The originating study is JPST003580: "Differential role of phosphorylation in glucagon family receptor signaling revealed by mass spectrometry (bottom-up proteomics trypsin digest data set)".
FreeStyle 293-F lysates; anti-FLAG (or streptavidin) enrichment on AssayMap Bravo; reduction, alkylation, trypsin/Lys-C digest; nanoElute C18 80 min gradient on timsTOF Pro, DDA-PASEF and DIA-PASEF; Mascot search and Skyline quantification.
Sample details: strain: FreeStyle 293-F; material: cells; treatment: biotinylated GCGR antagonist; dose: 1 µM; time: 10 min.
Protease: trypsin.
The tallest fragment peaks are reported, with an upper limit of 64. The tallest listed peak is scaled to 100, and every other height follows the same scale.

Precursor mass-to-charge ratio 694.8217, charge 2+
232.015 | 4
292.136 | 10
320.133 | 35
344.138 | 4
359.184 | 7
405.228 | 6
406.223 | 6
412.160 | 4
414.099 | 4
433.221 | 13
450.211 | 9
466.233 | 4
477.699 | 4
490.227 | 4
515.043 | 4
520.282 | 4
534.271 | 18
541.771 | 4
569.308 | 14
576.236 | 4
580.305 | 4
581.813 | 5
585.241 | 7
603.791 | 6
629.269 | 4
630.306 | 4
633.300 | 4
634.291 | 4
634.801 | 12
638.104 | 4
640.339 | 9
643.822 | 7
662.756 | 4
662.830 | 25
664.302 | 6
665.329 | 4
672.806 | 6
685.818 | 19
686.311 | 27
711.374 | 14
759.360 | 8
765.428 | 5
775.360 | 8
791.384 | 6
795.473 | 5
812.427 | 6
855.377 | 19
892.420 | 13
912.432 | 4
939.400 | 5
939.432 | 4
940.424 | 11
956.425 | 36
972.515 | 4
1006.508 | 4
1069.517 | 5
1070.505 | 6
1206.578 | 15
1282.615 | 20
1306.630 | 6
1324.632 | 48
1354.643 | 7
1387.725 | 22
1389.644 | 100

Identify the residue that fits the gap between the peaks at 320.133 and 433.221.
Subtraction gives 113.088, which matches the residue mass of leucine or isoleucine (L/I) (113.084).

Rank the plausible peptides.
#1 [Gln->pyro-Glu]-QAHLTNQYM[Oxidation]QR 99%

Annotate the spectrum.
292.14 a(3)+, 320.13 b(3)+, 405.23 a(4)+, 433.22 b(4)+, 450.21 y(3)+, 534.27 b(5)+, 603.79 y(9)++, 630.31 b(6)-H2O+, 685.82 precursor-H2O++, 686.31 precursor-NH3++, 791.38 y(6)-CH4SO+, 855.38 y(6)+, 939.40 y(7)-NH3+, 939.43 b(8)+, 956.43 y(7)+, 1069.52 y(8)+, 1206.58 y(9)+

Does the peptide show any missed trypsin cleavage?
No missed sites.

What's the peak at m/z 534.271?
The peak at m/z 534.271 comes from b(5)+, that is, the first 5 residues (QAHLT), charge 1+.

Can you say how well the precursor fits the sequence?
By calculation the m/z is 694.8224, which means an error of -1.0 ppm.

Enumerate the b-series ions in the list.
b3, b4, b5 and b8.